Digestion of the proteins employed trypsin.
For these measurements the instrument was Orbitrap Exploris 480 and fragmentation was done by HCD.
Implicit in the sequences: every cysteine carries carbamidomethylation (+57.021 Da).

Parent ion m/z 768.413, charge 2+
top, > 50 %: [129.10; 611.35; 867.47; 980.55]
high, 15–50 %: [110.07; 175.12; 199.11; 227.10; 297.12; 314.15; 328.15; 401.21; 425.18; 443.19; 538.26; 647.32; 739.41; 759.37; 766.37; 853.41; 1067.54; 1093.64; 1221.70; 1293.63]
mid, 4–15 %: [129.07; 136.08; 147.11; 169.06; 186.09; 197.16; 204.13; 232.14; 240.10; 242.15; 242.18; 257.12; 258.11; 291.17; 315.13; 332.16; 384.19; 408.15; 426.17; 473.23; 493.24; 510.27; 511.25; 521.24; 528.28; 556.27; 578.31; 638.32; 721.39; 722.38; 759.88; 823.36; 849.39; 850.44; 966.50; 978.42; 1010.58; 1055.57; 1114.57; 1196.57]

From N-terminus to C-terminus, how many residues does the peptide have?
Residues: 13.

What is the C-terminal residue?
Residue: arginine (R).

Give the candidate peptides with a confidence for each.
{"EGQQILQQPLPER": "near certain, 99%"}

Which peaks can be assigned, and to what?
175.12: y1 | 401.21: y3 | 611.35: y5 | 739.41: y6 | 867.47: y7 | 980.55: y8 | 1093.64: y9 | 1221.70: y10 | 315.13: b3 | 443.19: b4 | 556.27: b5 | 384.19: y3-17 | 721.39: y6-18 | 722.38: y6-17 | 850.44: y7-17 | 169.06: b2-18 | 297.12: b3-18 | 425.18: b4-18 | 538.26: b5-18 | 528.28: a5 | 186.09: int GQ | 199.11: int PE-28 | 227.10: int PE | 242.15: int QI | 257.12: int QQ | 314.15: int GQQ

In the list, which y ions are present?
y1, y3, y5, y6, y7, y8, y9 and y10.

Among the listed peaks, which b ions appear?
b3, b4 and b5.

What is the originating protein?
Nuclear mitotic apparatus protein 1 (Numa1, E9Q7G0), residues 48 to 60.

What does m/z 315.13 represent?
The peak at m/z 315.13 belongs to b3, i.e. the first 3 residues (EGQ), charge 1+.